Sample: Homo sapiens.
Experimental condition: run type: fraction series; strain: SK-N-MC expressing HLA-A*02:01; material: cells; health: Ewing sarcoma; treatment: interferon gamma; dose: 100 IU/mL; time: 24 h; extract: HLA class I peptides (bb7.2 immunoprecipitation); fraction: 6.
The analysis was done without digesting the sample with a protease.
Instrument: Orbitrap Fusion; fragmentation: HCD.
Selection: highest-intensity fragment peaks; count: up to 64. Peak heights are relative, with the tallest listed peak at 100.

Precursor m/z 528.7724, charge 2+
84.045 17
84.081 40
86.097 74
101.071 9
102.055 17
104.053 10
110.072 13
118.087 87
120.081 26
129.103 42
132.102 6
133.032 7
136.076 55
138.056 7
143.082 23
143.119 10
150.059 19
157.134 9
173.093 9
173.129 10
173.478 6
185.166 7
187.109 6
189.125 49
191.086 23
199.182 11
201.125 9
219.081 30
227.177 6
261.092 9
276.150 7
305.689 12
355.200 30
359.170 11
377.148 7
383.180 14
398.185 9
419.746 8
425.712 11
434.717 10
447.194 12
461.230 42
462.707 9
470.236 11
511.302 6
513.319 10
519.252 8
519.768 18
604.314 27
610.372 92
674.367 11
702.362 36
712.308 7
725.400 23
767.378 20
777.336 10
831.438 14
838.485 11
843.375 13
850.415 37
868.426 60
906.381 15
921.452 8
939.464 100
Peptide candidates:
1) KVFNDYTAV (almost certain)
PTMs: none | Chemical formula: C49H73N11O15 | Monoisotopic mass: 1055.5288 Da | Precursor error: +1.4 ppm | Share of listed intensity explained: 45% | Cleavages seen: 4 of 8
Assigned peaks:
immonium K-NH3 84.081
y1 118.087
immonium F 120.081
immonium Y 136.076
internal TA 173.093
y2 189.125
internal FND 377.148
b7-H2O++ 425.712
b7++ 434.717
b8-H2O++ 461.230
b8++ 470.236
p-H2O++ 519.768
b5 604.314
b6 767.378
b7-H2O 850.415
b7 868.426
b8-H2O 921.452
b8 939.464
Probably mixed in: SMIDPPRAAV, charge 2, m/z 528.78; its peaks: b2 219.081, b4 447.194, y5 513.319, y6 610.372, y7 725.400, y8 838.485